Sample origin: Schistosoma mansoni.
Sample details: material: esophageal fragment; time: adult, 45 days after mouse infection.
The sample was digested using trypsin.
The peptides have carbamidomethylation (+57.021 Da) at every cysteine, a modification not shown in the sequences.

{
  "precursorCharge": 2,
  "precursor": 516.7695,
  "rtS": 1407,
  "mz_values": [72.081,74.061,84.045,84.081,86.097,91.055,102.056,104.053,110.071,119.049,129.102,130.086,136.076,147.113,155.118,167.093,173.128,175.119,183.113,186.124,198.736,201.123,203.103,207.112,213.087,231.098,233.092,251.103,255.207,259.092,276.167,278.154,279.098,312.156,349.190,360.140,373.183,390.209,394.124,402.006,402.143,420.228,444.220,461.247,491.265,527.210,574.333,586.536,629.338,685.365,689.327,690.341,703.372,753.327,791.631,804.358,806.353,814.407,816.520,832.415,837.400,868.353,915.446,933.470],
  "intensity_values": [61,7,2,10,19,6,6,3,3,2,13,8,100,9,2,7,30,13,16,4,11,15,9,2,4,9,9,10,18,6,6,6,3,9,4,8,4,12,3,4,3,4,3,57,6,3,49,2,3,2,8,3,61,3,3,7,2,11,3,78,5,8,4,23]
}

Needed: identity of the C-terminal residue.
Arginine (R).

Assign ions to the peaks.
y1: 175.119
y2: 276.167
y3: 390.209
y4: 461.247
y5: 574.333
y6: 703.372
y7: 832.415
y8: 933.470
b2: 201.123
y3-NH3: 373.183
y4-NH3: 444.220
y6-H2O: 685.365
y7-H2O: 814.407
y8-H2O: 915.446
b2-H2O: 183.113
b3-H2O: 312.156
a2: 173.128
int(TE-CO): 203.103
int(TE-H2O): 213.087
int(TE): 231.098
int(EE): 259.092
int(TEE): 360.140
imm(V): 72.081
imm(T): 74.061
imm(E-H2O): 84.045
imm(L/I): 86.097
imm(E): 102.056

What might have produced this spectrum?
VTEEIANTR
Assignment confidence: 0.99
Probable co-eluting peptide: YDDM[Oxidation]AAAMK, charge 2, m/z 516.21; its peaks: y1 147.113, y2 278.154, b2 279.098, y3 349.190, b3 394.124, y4 420.228, y5 491.265, y7 753.327, y8 868.353